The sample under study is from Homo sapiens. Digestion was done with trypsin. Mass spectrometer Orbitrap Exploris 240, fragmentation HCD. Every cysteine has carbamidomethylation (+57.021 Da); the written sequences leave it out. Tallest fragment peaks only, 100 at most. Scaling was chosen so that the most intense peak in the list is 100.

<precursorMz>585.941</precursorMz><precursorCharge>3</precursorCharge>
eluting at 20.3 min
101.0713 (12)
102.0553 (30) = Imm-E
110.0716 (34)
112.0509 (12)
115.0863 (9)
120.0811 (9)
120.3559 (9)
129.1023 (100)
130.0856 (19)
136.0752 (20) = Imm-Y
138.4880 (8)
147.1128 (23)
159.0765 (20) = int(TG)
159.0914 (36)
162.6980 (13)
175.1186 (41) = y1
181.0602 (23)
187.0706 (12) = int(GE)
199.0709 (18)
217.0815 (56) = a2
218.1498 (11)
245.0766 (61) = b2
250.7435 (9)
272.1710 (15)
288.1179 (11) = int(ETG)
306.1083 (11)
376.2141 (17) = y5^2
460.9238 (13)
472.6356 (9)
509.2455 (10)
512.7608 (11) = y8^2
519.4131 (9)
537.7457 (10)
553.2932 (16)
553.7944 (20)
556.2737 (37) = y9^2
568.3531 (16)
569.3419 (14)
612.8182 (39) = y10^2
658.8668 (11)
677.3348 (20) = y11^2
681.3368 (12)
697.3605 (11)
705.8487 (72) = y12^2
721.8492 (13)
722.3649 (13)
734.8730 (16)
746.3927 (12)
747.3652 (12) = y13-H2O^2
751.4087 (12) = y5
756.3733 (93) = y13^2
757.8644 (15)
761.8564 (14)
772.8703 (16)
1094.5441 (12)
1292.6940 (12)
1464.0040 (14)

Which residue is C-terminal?
Arginine, written R.

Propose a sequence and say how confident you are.
DETGELSSADEKRYR
Confidence: firm, 99%